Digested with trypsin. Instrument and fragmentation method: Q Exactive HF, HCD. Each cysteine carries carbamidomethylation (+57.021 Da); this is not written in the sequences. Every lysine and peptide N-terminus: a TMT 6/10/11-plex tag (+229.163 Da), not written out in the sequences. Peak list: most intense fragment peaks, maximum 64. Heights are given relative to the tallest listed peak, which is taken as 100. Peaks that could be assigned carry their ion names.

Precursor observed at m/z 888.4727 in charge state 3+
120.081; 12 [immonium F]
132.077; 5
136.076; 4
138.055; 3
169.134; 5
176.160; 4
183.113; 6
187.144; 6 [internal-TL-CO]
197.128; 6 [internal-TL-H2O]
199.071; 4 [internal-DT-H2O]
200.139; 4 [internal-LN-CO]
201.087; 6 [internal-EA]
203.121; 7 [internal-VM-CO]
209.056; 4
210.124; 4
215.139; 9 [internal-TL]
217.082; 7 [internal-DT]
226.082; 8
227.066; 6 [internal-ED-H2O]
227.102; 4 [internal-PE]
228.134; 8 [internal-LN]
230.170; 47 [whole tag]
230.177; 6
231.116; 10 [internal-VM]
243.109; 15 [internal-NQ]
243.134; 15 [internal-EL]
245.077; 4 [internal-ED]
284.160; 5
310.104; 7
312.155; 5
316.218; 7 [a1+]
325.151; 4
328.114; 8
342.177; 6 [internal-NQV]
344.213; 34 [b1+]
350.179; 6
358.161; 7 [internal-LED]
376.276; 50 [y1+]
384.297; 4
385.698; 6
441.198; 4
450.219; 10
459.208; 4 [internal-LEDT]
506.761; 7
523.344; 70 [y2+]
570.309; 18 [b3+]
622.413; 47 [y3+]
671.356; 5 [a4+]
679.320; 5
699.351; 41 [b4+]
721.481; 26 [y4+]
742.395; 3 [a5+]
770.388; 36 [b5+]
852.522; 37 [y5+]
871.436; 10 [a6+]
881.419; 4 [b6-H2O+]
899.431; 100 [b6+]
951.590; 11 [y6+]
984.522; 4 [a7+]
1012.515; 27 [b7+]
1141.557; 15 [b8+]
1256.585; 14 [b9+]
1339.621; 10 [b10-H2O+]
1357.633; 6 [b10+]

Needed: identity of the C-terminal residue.
That is lysine (K).

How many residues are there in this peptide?
19 residues long.

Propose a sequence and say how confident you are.
NPEEAELEDTLNQVMVVFK
Certainty: very high
Could also be: none